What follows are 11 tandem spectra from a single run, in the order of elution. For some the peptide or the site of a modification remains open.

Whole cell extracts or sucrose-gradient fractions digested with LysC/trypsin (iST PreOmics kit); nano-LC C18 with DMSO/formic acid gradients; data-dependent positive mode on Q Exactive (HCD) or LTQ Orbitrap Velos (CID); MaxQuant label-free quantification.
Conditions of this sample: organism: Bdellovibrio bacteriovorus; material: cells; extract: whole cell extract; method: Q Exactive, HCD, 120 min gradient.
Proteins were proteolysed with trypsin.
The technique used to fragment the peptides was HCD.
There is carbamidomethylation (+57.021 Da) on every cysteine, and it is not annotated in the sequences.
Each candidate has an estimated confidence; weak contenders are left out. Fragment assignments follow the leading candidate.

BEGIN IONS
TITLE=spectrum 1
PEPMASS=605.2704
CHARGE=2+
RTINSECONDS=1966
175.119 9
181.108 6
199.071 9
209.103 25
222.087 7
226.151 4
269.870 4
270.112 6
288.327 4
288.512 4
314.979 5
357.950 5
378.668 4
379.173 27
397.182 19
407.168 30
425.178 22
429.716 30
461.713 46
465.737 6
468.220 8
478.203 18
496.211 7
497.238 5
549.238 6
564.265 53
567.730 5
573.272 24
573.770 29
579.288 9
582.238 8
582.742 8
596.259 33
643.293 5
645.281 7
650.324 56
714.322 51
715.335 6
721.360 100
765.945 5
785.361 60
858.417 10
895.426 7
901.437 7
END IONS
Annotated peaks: y7-CH4SO = 721.360; y7 = 785.361; y6-CH4SO = 650.324; y6 = 714.322; y8 2+ = 461.713; p-H2O 2+ = 596.259; b4-H2O = 407.168; y8-CH4SO 2+ = 429.716; p-CH4SO 2+ isotope = 573.770; p-CH4SO 2+ = 573.272; b4 = 425.178; a4 = 397.182; b5-H2O = 478.203; y8-CH4SO = 858.417; y1 = 175.119; y5-CH4SO = 579.288; b2-H2O = 199.071; a5 = 468.220; b5 = 496.211; b6-H2O = 549.238; b3-H2O = 270.112; y5 = 643.293; y9 2+ = 497.238
Rank 1: ESAHAAM[Oxidation]SYAR
Reliability: 0.99
Elemental formula: C49H76N16O18S; Mass error: +1.5 ppm; Bond coverage: 6 of 10; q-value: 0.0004

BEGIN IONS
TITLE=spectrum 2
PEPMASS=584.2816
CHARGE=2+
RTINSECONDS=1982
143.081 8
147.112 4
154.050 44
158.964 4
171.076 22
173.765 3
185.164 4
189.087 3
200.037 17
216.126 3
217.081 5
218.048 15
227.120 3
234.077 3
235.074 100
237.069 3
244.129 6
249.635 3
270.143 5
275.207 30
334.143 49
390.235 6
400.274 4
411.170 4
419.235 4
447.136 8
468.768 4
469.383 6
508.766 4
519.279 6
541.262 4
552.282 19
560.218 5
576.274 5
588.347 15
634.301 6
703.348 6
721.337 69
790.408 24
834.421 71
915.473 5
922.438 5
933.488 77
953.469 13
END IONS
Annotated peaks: b2 = 235.074; y8 = 933.488; y7 = 834.421; y6 = 721.337; b3 = 334.143; y2 = 275.207; b2-CH4SO = 171.076; p-CH4SO 2+ = 552.282; int. SDED = 447.136; y5 = 634.301; y4 = 519.279; int. DK = 244.129; y3 = 390.235; b3-CH4SO = 270.143; y8-H2O = 915.473; y1 = 147.112
Rank 1: SM[Oxidation]VISDEDKK
Reliability: 0.99
Elemental formula: C47H82N12O20S; Mass error: -0.2 ppm; Bond coverage: 8 of 9; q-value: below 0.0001

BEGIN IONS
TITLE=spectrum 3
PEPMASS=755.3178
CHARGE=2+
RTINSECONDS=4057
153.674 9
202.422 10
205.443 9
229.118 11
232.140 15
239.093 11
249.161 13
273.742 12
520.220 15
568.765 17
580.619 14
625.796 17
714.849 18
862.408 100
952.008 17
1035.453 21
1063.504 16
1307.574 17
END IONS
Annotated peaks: y8 = 862.408; y12 = 1307.574; y2 = 232.140
Rank 1: MASNEDPSFSPDGR
Reliability: 0.60

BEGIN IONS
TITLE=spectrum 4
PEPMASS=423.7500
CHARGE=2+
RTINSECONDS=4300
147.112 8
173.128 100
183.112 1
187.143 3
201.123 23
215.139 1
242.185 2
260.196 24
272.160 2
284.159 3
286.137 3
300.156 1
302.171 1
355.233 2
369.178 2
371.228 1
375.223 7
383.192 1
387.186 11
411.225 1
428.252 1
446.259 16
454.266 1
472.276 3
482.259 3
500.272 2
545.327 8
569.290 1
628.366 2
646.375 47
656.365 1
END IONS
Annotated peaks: a2 = 173.128; y6 = 646.375; y2 = 260.196; b2 = 201.123; y4 = 446.259; int. TVAD = 387.186; y5 = 545.327; y1 = 147.112; y3 = 375.223; int. VAD = 286.137; int. IT-CO = 187.143; b5 = 472.276; b3-H2O = 284.159; y2-H2O = 242.185; int. TVA = 272.160; y6-H2O = 628.366; y7-H2O 2+ = 371.228; y4-H2O = 428.252; b6-H2O = 569.290; b3 = 302.171; b2-H2O = 183.112; int. IT = 215.139; int. ADL = 300.156; b5-H2O = 454.266
Rank 1: SITVADLK
Reliability: 0.99
Elemental formula: C37H67N9O13; Mass error: -0.5 ppm; Bond coverage: 6 of 7; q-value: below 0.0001

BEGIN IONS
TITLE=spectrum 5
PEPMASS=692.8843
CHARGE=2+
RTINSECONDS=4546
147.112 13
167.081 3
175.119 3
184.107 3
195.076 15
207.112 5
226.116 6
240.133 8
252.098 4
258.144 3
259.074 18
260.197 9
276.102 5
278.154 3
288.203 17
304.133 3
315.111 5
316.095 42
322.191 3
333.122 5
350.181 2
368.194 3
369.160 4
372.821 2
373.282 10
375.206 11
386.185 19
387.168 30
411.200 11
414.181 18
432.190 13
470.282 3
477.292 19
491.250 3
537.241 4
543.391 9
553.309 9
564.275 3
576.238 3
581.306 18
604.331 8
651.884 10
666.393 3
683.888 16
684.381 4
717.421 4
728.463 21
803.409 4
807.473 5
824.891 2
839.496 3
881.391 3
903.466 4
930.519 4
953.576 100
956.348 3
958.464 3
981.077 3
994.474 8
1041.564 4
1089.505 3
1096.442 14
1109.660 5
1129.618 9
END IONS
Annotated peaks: y9 = 953.576; b3-NH3 = 316.095; y7 = 728.463; y9 2+ = 477.292; b4-H2O = 414.181; b2-NH3 = 259.074; int. PQGQGI = 581.306; p-H2O 2+ = 683.888; b4 = 432.190; y1 = 147.112; int. PQGQ = 411.200; y3 = 373.282; y2 = 260.197; y5 = 543.391; b10-H2O = 994.474; int. PQ = 226.116; b3 = 333.122; b3-H2O = 315.111; y11 = 1109.660; b2 = 276.102; p-NH3 2+ = 684.381; b9-H2O = 881.391; int. M[Oxidation]GV = 304.133; y8-NH3 = 839.496; b4-CH4SO = 368.194
Rank 1: QM[Oxidation]GVPQGQGIIIK
Reliability: 0.99
Elemental formula: C60H105N17O18S; Mass error: -0.3 ppm; Bond coverage: 8 of 12; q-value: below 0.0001
Apparently also in the isolation window: ASVAQNVILNETK [z=2] - b3 = 258.144; y5 = 604.331; y8 = 930.519; y10 = 1129.618

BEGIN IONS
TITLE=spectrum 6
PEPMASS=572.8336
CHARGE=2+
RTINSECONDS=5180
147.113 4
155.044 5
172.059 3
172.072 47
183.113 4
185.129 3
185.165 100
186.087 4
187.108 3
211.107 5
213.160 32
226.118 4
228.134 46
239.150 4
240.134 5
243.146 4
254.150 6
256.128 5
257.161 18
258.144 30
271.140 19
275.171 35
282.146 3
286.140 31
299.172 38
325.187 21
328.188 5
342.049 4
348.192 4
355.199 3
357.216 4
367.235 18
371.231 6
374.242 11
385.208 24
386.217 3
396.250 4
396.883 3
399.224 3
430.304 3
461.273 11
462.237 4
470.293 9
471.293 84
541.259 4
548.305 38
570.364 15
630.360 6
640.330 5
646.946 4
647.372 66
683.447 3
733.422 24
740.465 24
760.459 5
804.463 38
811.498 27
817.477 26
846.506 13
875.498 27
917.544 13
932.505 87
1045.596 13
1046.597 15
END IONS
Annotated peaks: a2 = 185.165; y9 = 932.505; y6 = 647.372; int. VQ = 228.134; y5 = 548.305; y2 = 275.171; b2 = 213.160; int. LDG = 286.140; y2-NH3 = 258.144; y8 = 817.477; b4 = 385.208; y2-H2O = 257.161; y10 isotope = 1046.597; y10 = 1045.596; y4 = 461.273; y3 = 374.242; y7 = 760.459; b3 = 328.188; y1 = 147.113; y3-NH3 = 357.216; int. LDGI = 399.224; int. VS = 187.108
Rank 1: VLDGIVSSVQK
Reliability: 0.99
Elemental formula: C50H89N13O17; Mass error: +2.4 ppm; Bond coverage: 10 of 10; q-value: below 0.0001
Apparently also in the isolation window: GNVAGVAM[Oxidation]GLIK [z=2] - b2 = 172.072; b3 = 271.140; y4 = 430.304; y8 = 804.463; y9 = 875.498

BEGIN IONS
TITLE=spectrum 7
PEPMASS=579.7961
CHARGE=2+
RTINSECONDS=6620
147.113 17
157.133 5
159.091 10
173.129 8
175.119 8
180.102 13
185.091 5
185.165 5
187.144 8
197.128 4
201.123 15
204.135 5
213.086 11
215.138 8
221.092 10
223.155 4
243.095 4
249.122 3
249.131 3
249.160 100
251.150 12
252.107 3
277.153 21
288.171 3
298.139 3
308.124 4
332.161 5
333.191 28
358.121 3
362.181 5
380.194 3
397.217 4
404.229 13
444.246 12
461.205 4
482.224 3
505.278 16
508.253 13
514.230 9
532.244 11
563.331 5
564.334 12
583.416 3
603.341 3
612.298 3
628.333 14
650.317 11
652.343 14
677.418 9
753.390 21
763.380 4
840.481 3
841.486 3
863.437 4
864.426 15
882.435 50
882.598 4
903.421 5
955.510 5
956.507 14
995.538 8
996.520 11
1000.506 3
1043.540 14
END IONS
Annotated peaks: a2 = 249.160; y7 = 882.435; y2 = 333.191; b2 = 277.153; y6 = 753.390; y1 = 147.113; y4 = 505.278; y7-H2O = 864.426; y5 = 652.343; y3 = 404.229; immonium W = 159.091; int. TF = 249.122
Rank 1: YLETFTAWK
Reliability: 0.99
Elemental formula: C57H79N11O15; Mass error: +1.7 ppm; Bond coverage: 7 of 8; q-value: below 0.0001

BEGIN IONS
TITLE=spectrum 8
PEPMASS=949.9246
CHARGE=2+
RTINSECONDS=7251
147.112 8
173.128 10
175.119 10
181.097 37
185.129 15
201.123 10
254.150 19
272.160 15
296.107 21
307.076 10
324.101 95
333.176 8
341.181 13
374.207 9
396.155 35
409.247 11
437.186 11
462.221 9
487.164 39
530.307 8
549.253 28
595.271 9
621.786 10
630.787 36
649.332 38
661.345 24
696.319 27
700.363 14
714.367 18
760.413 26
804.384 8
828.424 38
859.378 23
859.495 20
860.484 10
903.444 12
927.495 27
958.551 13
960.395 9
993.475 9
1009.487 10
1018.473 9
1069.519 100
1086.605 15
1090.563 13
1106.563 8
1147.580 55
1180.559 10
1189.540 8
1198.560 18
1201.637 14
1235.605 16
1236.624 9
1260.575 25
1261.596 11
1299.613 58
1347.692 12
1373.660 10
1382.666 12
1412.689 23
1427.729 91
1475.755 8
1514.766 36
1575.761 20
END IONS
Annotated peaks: y9 = 1069.519; b2 = 324.101; y11 = 1299.613; b3 = 487.164; y5 = 549.253; y6 = 696.319; y12 = 1412.689; y7 = 859.378; a2 = 296.107; y13 = 1575.761; y10 = 1198.560; int. CYI = 437.186; y10-H2O = 1180.559; int. PIY = 374.207; y4 = 462.221; y3 = 333.176; y1 = 147.112
Rank 1: YCYITEPIYFSEGEK
Reliability: 0.90
Elemental formula: C88H123N17O28S; Mass error: -5.1 ppm; Bond coverage: 11 of 14; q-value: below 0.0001
Apparently also in the isolation window: KVETDSGSVDGNALGASIGYVGASGFYVK [z=3] - y3 = 409.247; y6 = 700.363; y8 = 828.424; b9 = 903.444; y9 = 927.495; b10 = 1018.473; y10 = 1090.563; y11 = 1147.580; b13 = 1260.575; y13 = 1347.692; b14 = 1373.660; y15 = 1475.755

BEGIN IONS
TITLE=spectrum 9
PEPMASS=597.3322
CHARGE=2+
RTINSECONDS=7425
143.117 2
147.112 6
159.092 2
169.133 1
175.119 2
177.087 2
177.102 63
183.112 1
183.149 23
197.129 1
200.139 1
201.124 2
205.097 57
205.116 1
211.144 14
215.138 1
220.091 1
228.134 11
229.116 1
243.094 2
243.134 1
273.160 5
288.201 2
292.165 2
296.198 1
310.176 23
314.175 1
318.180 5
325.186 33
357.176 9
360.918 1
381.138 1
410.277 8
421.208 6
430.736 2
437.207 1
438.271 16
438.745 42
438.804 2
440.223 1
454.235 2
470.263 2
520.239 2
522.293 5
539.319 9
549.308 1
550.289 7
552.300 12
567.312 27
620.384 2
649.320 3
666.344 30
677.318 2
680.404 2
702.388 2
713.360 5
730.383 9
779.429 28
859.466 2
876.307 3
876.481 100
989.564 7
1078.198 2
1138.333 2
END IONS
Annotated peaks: y7 = 876.481; a2 = 177.102; b2 = 205.097; y7 2+ = 438.745; int. PLN = 325.186; y5 = 666.344; y6 = 779.429; int. PLNLE = 567.312; int. LP-CO = 183.149; y2 = 310.176; int. LPLN = 438.271; int. LP = 211.144; y4 = 552.300; int. LN = 228.134; int. NLE = 357.176; y8 = 989.564; y1 = 147.112; y3-H2O = 421.208; b3 = 318.180; y5-NH3 = 649.320; int. NLEY = 520.239; int. LNLE = 470.263; y2-H2O = 292.165; int. LN-CO = 200.139; int. LE-CO = 215.138; int. LE = 243.134
Rank 1: GFLPLNLEYK
Reliability: 0.99
Elemental formula: C58H88N12O15; Mass error: +0.5 ppm; Bond coverage: 7 of 9; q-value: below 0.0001

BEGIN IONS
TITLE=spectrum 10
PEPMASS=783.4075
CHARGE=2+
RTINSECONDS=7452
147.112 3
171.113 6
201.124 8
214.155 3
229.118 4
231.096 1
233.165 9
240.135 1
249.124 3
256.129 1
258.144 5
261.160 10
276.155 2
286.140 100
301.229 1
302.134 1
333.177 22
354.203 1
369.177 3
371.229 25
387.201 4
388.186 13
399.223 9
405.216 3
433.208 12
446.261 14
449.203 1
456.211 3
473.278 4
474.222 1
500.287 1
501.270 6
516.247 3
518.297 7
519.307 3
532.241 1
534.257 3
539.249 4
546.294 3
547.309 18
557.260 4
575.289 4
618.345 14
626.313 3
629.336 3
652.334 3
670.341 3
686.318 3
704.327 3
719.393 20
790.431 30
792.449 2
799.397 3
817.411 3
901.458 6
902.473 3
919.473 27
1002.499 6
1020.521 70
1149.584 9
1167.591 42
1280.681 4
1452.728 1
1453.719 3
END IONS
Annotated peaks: b3 = 286.140; y10 = 1020.521; y11 = 1167.591; y8 = 790.431; y9 = 919.473; a4 = 371.229; y3 = 333.177; y7 = 719.393; y5 = 547.309; y6 = 618.345; y4 = 446.261; int. GDLF = 433.208; int. LF = 261.160; b4 = 399.223; y11-H2O = 1149.584; int. LF-CO = 233.165; int. DL-CO = 201.124; a5 = 518.297; b2 = 171.113; y9-H2O = 901.458; a3 = 258.144; y12 = 1280.681; y8-NH3 2+ = 387.201; int. DL = 229.118; y11-H2O 2+ = 575.289; y1 = 147.112; b5 = 546.294; int. FT = 249.124; b6-H2O = 629.336; y2 = 276.155; int. FTEA = 449.203; int. TE = 231.096; int. TEA = 302.134; y14 = 1452.728
Rank 1: LGDLFTEATATIGEK
Reliability: 0.99
Elemental formula: C69H112N16O25; Mass error: +1.3 ppm; Bond coverage: 14 of 14; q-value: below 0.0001

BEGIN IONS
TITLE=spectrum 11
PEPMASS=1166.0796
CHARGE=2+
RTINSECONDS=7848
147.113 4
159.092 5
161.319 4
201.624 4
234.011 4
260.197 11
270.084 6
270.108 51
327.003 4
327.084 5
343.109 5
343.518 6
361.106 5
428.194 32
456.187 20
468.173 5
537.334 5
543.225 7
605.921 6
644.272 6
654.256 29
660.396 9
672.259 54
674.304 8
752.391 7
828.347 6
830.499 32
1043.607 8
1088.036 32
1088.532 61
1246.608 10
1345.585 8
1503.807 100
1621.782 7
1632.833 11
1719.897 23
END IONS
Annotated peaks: y14 = 1503.807; y20 2+ isotope = 1088.532; int. PGDWSE = 672.259; int. PGD = 270.108; y8 = 830.499; y20 2+ = 1088.036; y16 = 1719.897; int. PGDW = 456.187; y2 = 260.197; y15 = 1632.833; y6 = 660.396; y10 = 1043.607; b8 = 828.347; immonium W = 159.092; y1 = 147.113
Rank 1: GVPGDWSEPSEFNVGLETAVLK
Reliability: 0.90
Elemental formula: C105H159N25O35; Mass error: +0.7 ppm; Bond coverage: 9 of 21; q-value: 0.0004